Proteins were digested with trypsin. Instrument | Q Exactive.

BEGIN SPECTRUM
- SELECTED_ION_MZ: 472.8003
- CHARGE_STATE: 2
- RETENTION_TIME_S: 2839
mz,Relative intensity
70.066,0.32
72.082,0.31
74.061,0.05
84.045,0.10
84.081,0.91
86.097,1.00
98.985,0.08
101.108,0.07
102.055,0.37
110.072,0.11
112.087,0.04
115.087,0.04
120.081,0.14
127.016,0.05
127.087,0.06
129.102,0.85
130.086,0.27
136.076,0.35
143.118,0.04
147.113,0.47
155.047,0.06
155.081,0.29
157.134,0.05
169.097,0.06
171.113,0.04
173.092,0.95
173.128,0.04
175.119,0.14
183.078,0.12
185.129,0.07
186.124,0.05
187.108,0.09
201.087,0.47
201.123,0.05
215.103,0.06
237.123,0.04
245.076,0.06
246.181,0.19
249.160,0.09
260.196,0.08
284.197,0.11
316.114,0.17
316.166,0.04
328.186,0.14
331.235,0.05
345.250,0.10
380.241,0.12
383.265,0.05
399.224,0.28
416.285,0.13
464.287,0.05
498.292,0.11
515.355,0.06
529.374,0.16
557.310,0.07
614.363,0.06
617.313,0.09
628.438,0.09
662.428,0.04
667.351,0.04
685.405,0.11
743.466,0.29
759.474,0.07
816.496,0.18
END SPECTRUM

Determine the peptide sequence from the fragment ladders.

Precursor m/z 472.8003 at 2+ works out to 943.586 Da neutral mass.

Stepping through the y ions from the C-terminus, beginning from water plus a proton (19.018):
y1 147.113: +128.095 = K
y2 260.196: +113.083 = L/I
y3 331.235: +71.039 = A
y5 515.355: +184.120 = possibly A + L/I (order not shown)
y6 662.428: +147.073 = F
y7 759.474: +97.046 = P
y8 816.496: +57.022 = G
Gap from the last y ion to MH+: 128.10 = K

With a proton (1.007) as the starting point, the b ladder from the N-terminus reads:
b2 186.124: +185.117 = possibly G + K (order not shown)
b? 614.363: +428.239 = a gap, not read here
b? 685.405: +71.042 = A
Last b ion to MH+ minus water: 241.18 = possibly K + L/I (order not shown)

That gives KGPF<184.120>ALK; these steps do not settle the rest. Each L may be isoleucine.

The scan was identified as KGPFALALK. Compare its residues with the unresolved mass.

AL weighs 184.121, for the gap of 184.120.
Its calculated mass is 943.585 Da, and the precursor gives 943.586.

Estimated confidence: almost certain, 99%
Identified fragments: 70.07 (P immonium), 84.08 (K-NH3 immonium), 86.10 (L/I immonium), 101.11 (a(1)), 120.08 (F immonium), 129.10 (y(1)-H2O), 130.09 (y(1)-NH3), 147.11 (y(1)), 169.10 (b(2)-NH3), 186.12 (b(2)), 260.20 (y(2)), 316.17 (int PFA), 331.24 (y(3)), 380.24 (y(7)²⁺), 464.29 (precursor-NH3²⁺), 515.36 (y(5)), 614.36 (b(6)), 662.43 (y(6)), 685.41 (b(7)), 759.47 (y(7)), 816.50 (y(8))
Probably mixed in: AEDVLAVVK, charge 2, m/z 472.28; its peaks: 201.09 (b(2)), 246.18 (y(2)), 316.11 (b(3)), 345.25 (y(3)), 416.29 (y(4)), 529.37 (y(5)), 628.44 (y(6)), 743.47 (y(7))